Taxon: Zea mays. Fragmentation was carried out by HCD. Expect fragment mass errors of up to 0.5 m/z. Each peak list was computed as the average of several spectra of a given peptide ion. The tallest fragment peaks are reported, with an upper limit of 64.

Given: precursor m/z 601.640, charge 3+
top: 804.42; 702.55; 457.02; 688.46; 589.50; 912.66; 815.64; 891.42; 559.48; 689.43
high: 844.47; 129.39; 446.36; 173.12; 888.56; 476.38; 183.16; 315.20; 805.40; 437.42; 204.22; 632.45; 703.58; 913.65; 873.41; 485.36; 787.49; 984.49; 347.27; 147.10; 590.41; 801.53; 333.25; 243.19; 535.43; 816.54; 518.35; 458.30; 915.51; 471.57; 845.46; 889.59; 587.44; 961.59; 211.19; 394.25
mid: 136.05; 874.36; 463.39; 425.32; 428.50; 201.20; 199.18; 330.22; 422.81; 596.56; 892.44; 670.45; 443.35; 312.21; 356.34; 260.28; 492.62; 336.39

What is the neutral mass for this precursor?
Mass (neutral) 1801.898 Da, computed as (m/z − 1.00728) × 3.

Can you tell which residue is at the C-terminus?
Lysine [K].

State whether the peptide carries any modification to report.
Yes. What should be reported: carbamidomethylation on C1.

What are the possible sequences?
C(cam)RGSGNGDSPLLLESIK
Assignment confidence: very high

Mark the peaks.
{"147.10": "y1", "260.28": "y2", "347.27": "y3", "356.34": "b3-H2O", "443.35": "b4-H2O", "446.36": "b9^2+", "457.02": "y8^2+", "476.38": "y4", "518.35": "b5", "589.50": "y5", "590.41": "y5 isotope", "632.45": "b6", "702.55": "y6", "703.58": "y6 isotope", "804.42": "b8", "805.40": "b8 isotope", "815.64": "y7", "816.54": "y7 isotope", "891.42": "b9", "892.44": "b9 isotope", "912.66": "y8", "913.65": "y8 isotope"}

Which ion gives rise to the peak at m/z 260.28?
The ion y2 accounts for m/z 260.28: the last 2 residues (IK), charge 1+.

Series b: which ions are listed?
b5, b6, b8 and b9.

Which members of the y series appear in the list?
y1, y2, y3, y4, y5, y6, y7 and y8.